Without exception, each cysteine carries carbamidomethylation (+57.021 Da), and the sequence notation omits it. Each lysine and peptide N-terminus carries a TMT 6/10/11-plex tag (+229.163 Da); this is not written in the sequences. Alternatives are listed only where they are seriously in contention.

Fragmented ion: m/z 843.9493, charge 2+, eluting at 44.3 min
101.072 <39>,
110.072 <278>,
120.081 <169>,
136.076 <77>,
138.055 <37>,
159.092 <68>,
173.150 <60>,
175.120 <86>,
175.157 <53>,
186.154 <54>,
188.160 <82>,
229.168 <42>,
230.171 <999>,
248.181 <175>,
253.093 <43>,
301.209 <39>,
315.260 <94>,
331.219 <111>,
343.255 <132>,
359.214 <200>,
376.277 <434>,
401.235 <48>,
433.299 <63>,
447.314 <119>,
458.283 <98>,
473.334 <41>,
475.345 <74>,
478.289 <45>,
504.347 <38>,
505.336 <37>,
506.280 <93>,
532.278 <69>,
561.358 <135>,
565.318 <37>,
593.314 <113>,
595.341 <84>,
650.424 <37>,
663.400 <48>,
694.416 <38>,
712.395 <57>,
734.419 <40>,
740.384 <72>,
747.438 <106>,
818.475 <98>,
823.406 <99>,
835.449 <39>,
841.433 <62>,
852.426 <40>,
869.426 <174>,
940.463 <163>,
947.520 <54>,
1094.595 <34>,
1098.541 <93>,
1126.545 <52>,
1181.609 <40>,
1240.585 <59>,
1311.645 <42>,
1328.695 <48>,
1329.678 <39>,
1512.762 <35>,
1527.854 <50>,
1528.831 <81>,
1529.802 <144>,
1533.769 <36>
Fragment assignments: imm(F) (120.081), imm(W) (159.092), intact tag (230.171), a1 (331.219), b1 (359.214), y1 (376.277), y2 (447.314), a2 (478.289), b2 (506.280), y3 (561.358), a3 (565.318), b3 (593.314), b4 (740.384), y4 (747.438), y5 (818.475), a5 (841.433), b5 (869.426), b6 (940.463), y6 (947.520), y7 (1094.595), b7 (1126.545), y8 (1181.609), b8 (1240.585), y9 (1328.695)
Putative peptide: EFSFEAWNAK
Estimated probability: 99%
Chemical formula: C74[13C]8H117N15[15N]2O21
Error: +1.3 ppm
Matched intensity: 56%
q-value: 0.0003
Precursor neutral mass: 1685.884 Da

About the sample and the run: The sample was taken from Homo sapiens. The sample: run type: fraction series; material: synovial tissue; mixed groups: rheumatoid arthritis pools and osteoarthritis pools; extract: high pH reversed-phase peptide fraction. Proteolysis was carried out with trypsin. Instrument = Q Exactive; fragmentation = HCD.